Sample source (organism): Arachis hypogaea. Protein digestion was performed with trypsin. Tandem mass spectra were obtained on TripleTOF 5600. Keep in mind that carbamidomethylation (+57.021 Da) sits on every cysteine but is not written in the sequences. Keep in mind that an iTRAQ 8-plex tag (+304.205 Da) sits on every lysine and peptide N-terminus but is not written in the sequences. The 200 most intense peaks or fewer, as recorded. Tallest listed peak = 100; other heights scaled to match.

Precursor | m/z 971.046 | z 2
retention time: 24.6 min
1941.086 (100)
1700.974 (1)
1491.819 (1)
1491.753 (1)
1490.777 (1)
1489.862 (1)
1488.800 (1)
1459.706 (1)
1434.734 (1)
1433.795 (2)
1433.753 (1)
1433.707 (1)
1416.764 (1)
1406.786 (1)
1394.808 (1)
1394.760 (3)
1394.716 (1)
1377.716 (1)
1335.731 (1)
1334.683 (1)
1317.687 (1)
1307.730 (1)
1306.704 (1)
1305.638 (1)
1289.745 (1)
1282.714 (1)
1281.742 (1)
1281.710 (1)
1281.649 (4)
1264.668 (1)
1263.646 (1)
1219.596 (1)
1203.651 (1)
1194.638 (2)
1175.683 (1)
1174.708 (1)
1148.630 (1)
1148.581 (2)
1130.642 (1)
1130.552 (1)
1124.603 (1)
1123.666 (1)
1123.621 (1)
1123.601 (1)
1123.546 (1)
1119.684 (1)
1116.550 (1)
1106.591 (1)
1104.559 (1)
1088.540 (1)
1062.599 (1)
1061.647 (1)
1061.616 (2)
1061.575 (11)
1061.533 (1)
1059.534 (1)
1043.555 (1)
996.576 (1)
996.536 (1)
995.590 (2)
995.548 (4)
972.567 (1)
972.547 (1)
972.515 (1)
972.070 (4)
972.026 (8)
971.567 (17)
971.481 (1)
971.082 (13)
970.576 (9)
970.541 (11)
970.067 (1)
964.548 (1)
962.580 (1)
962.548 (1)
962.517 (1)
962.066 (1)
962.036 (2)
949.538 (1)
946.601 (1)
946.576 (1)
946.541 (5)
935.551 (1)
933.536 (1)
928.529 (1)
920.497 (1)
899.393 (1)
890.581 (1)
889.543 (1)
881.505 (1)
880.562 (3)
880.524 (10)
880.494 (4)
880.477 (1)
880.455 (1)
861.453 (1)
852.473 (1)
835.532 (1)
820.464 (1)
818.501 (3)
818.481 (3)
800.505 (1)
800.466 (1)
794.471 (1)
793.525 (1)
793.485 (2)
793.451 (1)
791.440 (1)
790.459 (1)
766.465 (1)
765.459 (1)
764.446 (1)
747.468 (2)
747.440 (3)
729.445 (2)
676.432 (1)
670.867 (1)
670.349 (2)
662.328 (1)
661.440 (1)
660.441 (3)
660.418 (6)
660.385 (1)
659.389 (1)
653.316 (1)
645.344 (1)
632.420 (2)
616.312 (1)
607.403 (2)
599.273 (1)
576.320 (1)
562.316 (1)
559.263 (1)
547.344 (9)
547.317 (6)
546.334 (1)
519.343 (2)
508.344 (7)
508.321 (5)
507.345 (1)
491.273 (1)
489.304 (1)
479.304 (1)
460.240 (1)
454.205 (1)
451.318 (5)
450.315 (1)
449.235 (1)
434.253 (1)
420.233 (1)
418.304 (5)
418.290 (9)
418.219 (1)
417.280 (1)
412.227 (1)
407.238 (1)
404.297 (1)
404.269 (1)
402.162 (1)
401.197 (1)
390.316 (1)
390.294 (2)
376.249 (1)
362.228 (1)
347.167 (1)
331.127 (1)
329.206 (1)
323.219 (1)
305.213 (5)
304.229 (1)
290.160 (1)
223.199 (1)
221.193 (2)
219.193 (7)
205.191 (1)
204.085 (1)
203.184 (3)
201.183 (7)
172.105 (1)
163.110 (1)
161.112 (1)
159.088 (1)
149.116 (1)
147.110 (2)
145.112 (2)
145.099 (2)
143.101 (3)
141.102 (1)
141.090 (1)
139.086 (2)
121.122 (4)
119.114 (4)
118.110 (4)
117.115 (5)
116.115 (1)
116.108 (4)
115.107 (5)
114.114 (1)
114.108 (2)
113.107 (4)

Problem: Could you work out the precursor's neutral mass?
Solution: First m/z − 1.00728, then × 2: 1940.077 Da.

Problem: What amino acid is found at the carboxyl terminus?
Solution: K = lysine.

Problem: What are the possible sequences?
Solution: {"IEISAQN[Deamidated]SWVGK": "99%"}

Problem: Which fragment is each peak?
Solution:
  113.11 tag reporter
  114.11 tag reporter
  114.11 tag reporter
  115.11 tag reporter
  116.11 tag reporter
  116.12 tag reporter
  117.12 tag reporter
  118.11 tag reporter
  119.11 tag reporter
  121.12 tag reporter
  305.21 tag ion
  390.29 a1
  402.16 int(SAQN[Deamidated])
  418.29 b1
  451.32 y1
  508.34 y2
  519.34 a2
  547.34 b2
  607.40 y3
  632.42 a3
  660.42 b3
  729.45 b4-H2O
  747.47 b4
  793.49 y4
  800.47 b5-H2O
  818.50 b5
  880.52 y5
  928.53 b6-H2O
  946.54 b6
  962.04 p-H2O++
  962.52 p-NH3++
  995.55 y6
  1043.56 b7-H2O
  1061.58 b7
  1106.59 y7-NH3
  1123.60 y7
  1124.60 y7 iso1
  1148.63 b8
  1194.64 y8
  1263.65 y9-H2O
  1264.67 y9-NH3
  1281.65 y9
  1334.68 b9
  1377.72 y10-NH3
  1394.76 y10
  1433.75 b10
  1490.78 b11
  1941.09 p

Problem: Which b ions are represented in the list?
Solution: b1, b2, b3, b4, b5, b6, b7, b8, b9, b10 and b11.